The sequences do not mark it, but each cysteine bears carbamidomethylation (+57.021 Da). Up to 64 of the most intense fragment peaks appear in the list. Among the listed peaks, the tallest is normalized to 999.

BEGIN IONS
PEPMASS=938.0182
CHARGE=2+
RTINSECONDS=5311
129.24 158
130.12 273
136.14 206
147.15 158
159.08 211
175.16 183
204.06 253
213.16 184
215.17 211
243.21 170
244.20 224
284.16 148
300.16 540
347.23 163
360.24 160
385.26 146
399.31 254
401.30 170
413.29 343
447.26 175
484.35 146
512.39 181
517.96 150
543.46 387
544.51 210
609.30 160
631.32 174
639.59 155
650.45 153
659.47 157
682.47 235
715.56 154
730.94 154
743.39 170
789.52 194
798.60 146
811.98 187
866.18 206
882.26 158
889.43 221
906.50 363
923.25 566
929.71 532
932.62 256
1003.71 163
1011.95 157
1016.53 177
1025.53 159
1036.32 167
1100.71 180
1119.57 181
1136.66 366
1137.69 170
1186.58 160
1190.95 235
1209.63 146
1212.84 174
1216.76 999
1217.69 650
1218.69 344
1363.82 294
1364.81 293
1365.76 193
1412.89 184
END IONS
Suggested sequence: GELIVM[+15.9949]PYNVSLPVSLK
Estimated probability: 0.99
Lower-ranked matches: none
Modifications: oxidation on M6 | Formula: C86H143N19O25S | Theoretical neutral mass: 1874.0223 Da | Intensity explained: 42% | Backbone bonds with an ion: 9 of 16 | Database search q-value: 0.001 | Precursor neutral mass: 1874.022 Da | Order not fixed by the main ion series: G1-L3, Y8-V10, S11-L12, P13-V14, S15-L16
Assignments: 147.15 -> y1 +K | 347.23 -> y3 +SL | 543.46 -> y5 +PV | 743.39 -> y7 +SL | 1119.57 -> y10 +YNV | 1216.76 -> y11 +P | 1363.82 -> y12 +M[+15.9949] | 682.47 -> y12^2+ | 300.16 -> b3 +GEL | 413.29 -> b4 +I | 512.39 -> b5 +V | 659.47 -> b6 +M[+15.9949] | 129.24 -> y1-H2O | 130.12 -> y1-NH3 | 243.21 -> y2-NH3 | 1016.53 -> b9-NH3 | 159.08 -> a2 | 385.26 -> a4 | 484.35 -> a5 | 631.32 -> a6 | 136.14 -> Imm-Y | 1217.69 -> y11 13C | 1364.81 -> y12 13C

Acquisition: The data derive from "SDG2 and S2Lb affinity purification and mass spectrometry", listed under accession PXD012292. The sample was obtained from Arabidopsis thaliana. Sample details: material: seedlings; time: 10 days old. Cleavage enzyme: trypsin. Measurements were performed with Orbitrap Fusion as the instrument. The fragment scans are low resolution (about ±0.5 m/z).